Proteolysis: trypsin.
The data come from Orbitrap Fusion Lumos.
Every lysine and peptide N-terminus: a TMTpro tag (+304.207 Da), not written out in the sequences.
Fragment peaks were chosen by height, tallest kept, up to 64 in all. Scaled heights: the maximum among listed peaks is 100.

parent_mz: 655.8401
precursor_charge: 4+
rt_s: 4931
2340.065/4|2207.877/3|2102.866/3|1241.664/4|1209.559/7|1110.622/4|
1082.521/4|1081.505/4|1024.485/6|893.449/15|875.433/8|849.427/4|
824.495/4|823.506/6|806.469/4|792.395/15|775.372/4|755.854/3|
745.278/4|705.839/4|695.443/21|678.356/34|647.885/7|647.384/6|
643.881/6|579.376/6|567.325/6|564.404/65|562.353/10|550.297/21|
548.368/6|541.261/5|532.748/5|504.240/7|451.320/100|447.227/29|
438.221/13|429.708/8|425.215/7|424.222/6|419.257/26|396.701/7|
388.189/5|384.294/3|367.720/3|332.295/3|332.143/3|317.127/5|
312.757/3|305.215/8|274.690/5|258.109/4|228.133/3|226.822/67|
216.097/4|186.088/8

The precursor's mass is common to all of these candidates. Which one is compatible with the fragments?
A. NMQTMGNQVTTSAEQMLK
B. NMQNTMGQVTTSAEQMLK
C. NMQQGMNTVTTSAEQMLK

NMQNTMGQVTTSAEQMLK, choice B.

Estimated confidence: almost certain, 99%
Marked peaks: 186.088 = int. GQ, 216.097 = int. NT, 228.133 = int. QV, 258.109 = int. EQ, 305.215 = whole tag, 317.127 = int. MGQ, 419.257 = b1, 451.320 = y1, 550.297 = b2, 564.404 = y2, 678.356 = b3, 695.443 = y3, 775.372 = b4-NH3, 792.395 = b4, 806.469 = y4-NH3, 823.506 = y4, 875.433 = b5-H2O, 893.449 = b5, 1024.485 = b6, 1081.505 = b7, 1110.622 = y7, 1209.559 = b8